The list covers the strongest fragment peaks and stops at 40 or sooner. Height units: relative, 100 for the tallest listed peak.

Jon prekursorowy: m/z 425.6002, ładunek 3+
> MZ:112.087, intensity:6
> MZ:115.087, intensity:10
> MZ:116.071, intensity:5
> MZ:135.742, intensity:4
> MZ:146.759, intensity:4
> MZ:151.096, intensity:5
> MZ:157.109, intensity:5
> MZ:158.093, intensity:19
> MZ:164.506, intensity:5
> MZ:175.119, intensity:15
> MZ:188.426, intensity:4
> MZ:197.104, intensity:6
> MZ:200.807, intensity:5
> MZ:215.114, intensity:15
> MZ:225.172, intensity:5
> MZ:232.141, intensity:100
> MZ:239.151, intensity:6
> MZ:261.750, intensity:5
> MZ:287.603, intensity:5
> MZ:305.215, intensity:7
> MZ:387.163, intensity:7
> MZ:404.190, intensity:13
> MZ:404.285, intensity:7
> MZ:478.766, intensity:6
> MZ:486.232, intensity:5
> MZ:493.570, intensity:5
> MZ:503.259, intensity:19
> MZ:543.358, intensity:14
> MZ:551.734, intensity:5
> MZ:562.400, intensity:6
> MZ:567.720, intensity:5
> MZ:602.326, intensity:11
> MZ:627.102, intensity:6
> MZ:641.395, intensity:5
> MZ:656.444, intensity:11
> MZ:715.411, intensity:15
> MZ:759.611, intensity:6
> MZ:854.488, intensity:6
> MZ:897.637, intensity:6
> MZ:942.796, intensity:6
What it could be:
- [TMTpro]-VRLVVGDGR	very high
Formula: C49[13C]7H100N16[15N]2O15 | Calculated monoisotopic mass: 1273.7791 Da | Mass error: -0.3 ppm | Cleavages seen: 7 of 8 | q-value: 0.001 | Order taken from the database: G6-D7
Labelled peaks: {"232.141": "y2+", "158.093": "y1-NH3+", "503.259": "y5+", "715.411": "y7+", "175.119": "y1+", "215.114": "y2-NH3+", "543.358": "b2-NH3+", "404.190": "y4+", "656.444": "b3-NH3+", "602.326": "y6+", "387.163": "y4-NH3+", "404.285": "b1+", "305.215": "intact tag", "854.488": "y8-NH3+", "112.087": "immonium R-NH3", "486.232": "y5-NH3+", "157.109": "y1-H2O+"}

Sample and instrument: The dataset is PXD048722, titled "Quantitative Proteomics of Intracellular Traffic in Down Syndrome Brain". The sample under study is from Mus musculus. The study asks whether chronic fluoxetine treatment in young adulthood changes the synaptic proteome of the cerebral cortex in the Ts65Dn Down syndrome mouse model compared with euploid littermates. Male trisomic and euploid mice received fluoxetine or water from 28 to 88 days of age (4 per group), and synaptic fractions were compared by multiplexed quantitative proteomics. Sample conditions: strain: Ts65Dn x B6C3F1 offspring; material: cerebral cortex synaptic fraction; extract: Triton-insoluble synaptic fraction. Peptides were generated by digestion with trypsin. Instrument for these spectra: Orbitrap Fusion.